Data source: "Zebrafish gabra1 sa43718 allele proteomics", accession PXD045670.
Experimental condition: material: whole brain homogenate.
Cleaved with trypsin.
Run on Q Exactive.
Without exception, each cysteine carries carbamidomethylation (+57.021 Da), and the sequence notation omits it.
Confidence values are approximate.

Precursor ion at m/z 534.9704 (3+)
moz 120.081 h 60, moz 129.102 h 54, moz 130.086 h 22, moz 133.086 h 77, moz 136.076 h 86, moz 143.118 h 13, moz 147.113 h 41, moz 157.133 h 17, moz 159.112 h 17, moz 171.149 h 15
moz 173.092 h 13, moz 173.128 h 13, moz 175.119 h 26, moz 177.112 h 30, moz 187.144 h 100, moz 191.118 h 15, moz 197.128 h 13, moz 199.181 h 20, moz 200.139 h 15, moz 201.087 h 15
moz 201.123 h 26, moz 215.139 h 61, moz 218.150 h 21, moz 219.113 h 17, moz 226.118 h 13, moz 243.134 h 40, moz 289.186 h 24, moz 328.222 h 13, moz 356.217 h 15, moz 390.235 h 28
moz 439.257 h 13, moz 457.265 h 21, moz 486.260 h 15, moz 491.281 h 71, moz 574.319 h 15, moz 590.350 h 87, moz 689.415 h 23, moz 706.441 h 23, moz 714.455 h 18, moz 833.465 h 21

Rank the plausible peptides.
1) TLLELAEGSVVTTAAK - 0.99

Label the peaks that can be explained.
129.102 y1-H2O; 130.086 y1-NH3; 147.113 y1; 173.092 TA internal; 187.144 a2; 197.128 b2-H2O; 200.139 y2-H2O; 201.087 AE internal; 201.123 y2-NH3; 215.139 b2; 218.150 y2; 243.134 LE internal; 289.186 y3; 328.222 b3; 356.217 LLE internal; 390.235 y4; 439.257 b4-H2O; 457.265 b4; 491.281 y5; 590.350 y6; 689.415 y7; 833.465 y9

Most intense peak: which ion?
Ion: a2. m/z: 187.144. Corresponds to the first 2 residues (TL), charge 1+, minus CO.

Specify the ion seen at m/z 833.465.
That peak, m/z 833.465, is y9: the last 9 residues (GSVVTTAAK), charge 1+.

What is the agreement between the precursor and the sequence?
Error in ppm: +1.1 (calculated m/z 534.9698).